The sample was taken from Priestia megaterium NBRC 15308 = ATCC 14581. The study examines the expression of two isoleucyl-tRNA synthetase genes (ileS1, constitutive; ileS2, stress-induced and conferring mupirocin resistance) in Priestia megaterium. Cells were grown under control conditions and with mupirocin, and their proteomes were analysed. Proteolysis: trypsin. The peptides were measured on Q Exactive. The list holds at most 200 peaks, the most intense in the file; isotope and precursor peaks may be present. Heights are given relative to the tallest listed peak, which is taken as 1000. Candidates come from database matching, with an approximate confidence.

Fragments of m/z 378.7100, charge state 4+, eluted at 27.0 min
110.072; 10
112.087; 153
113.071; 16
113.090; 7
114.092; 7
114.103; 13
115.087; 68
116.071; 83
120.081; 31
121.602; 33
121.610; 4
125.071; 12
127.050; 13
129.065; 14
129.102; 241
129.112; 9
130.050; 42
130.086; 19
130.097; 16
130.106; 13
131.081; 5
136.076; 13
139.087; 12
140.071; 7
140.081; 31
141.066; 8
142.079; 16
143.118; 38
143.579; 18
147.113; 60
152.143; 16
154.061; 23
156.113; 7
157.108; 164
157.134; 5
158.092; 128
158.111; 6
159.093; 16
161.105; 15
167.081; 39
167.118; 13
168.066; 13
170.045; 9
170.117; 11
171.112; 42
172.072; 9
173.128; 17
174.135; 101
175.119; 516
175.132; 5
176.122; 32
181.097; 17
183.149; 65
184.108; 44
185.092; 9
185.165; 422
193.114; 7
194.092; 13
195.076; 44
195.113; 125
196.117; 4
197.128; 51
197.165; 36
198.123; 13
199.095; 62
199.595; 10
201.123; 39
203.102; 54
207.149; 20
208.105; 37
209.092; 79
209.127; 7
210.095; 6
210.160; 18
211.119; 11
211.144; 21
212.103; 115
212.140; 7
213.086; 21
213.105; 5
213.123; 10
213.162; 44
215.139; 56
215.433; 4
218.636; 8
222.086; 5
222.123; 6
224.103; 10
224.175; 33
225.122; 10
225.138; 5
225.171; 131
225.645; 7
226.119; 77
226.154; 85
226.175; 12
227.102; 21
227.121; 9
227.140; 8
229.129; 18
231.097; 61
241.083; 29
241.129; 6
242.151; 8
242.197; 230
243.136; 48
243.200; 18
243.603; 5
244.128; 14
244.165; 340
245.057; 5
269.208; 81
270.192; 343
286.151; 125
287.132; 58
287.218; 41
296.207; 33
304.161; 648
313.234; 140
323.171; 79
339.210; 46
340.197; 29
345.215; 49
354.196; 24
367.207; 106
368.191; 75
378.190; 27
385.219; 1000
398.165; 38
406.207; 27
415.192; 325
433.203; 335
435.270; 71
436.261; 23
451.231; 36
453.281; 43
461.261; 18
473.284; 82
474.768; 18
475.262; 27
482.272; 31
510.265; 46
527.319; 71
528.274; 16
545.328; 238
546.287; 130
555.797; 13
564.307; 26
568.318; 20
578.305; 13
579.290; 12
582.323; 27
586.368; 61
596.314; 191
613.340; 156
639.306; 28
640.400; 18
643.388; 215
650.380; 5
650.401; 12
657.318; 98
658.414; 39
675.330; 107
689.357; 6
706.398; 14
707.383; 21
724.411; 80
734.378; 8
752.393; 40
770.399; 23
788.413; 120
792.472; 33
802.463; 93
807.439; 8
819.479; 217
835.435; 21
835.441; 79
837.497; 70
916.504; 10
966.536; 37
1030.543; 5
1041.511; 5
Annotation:
ion	m/z
b3	385.219
y2	304.161
y1	175.119
b2	270.192
y3	433.203
y3-H2O	415.192
a2	242.197
b7-H2O	819.479
b5	596.314
y1-H2O	157.108
immonium R-NH3	112.087
y4	546.287
y1-NH3	158.092
y2-H2O	286.151
y6	788.413
internal PN	212.103
y5	675.330
b3-H2O	367.207
y5-H2O	657.318
b6	724.411
b3-NH3	368.191
b7	837.497
y2-NH3	287.132
b3-H2O 2+	184.108
internal PNKL	453.281
b8	966.536
y1 isotope	176.122
b4	482.272
internal PNK	340.197
internal PNKLE	582.323
b8-NH3 2+	475.262
y9 2+	564.307
b6-NH3 2+	354.196
y6-H2O	770.399
internal DP	213.086
b6-NH3	707.383
a5	568.318
a2 isotope	243.200
y2-H2O 2+	143.579
b8-H2O 2+	474.768
y4-H2O	528.274
b6-H2O	706.398
b5-H2O	578.305
y9-NH3 2+	555.797
b5-NH3	579.290
y7	916.504
a1	129.112
internal DP-CO	185.092
b3 2+	193.114
immonium R-NH3 isotope	113.090
y1-H2O isotope	158.111
internal PN isotope	213.105
y8	1030.543
Peptide: RIDPNKLELEER 99%
Mods: none; Molecular formula: C64H110N20O22; Error: +0.4 ppm; Intensity explained: 52%; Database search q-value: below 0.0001; From protein: Small ribosomal subunit protein uS5 (rpsE, A0A0B6AGQ3); Precursor neutral mass: 1510.811 Da; Stretches of unproven order: R1-I2